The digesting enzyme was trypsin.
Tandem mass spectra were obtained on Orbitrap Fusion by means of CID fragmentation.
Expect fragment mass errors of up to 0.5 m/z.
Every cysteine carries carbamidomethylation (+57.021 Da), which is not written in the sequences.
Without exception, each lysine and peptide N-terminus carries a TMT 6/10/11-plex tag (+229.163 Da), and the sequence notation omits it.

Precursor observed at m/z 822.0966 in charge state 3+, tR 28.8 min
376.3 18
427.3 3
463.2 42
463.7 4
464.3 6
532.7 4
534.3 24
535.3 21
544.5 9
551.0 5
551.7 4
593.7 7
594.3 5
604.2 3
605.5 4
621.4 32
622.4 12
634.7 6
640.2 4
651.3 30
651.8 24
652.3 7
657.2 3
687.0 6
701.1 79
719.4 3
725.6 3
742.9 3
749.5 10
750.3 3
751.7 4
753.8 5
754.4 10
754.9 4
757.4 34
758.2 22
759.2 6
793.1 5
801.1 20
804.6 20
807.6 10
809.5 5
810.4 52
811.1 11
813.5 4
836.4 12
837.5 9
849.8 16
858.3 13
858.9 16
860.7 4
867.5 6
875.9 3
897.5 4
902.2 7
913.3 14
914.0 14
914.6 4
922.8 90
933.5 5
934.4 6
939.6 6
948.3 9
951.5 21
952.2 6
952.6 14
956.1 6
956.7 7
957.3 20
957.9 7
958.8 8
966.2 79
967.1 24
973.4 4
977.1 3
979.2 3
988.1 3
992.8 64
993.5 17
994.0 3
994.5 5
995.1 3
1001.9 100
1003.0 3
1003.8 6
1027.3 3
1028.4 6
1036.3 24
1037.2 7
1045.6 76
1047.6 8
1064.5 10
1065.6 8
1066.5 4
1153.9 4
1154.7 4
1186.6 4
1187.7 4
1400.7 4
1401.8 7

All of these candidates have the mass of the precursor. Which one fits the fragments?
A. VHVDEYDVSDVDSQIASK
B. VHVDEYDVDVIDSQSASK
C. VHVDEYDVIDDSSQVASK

B; VHVDEYDVDVIDSQSASK.

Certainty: 99%
Peak identities:
376.3,y1+
463.2,y2+
534.3,y3+
621.4,y4+
749.5,y5+
836.4,y6+
951.5,y7+
1064.5,y8+
809.5,b5+
544.5,b7++
1186.6,b8+
651.3,b9++
1400.7,b10+
701.1,b10++
757.4,b11++
858.9,b13++
922.8,b14++
966.2,b15++
1001.9,b16++
1047.6,y8-NH3+
622.4,y4+ iso1
750.3,y5+ iso1
1065.6,y8+ iso1